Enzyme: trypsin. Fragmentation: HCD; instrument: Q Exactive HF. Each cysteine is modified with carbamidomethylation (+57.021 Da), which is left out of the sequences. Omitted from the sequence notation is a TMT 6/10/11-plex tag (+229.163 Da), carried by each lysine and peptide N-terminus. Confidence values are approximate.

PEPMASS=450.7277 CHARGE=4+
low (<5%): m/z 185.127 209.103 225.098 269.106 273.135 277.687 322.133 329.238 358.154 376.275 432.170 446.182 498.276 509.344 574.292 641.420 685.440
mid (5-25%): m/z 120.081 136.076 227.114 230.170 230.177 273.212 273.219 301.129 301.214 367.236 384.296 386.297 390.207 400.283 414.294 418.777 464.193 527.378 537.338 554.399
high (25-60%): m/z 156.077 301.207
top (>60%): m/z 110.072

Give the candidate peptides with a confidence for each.
ALLNNSHYYHMAH
Conf.: 0.99

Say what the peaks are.
110.07 immonium H
136.08 immonium Y
156.08 y1
209.10 y2-H2O
225.10 internal-SH
227.11 y2
230.17 cleaved tag
269.11 internal-HM
273.14 internal-HY-CO
273.21 a1
301.13 internal-HY
301.21 b1
358.15 y3
386.30 a2
414.29 b2
432.17 internal-YHM
464.19 internal-HYY
527.38 b3
641.42 b4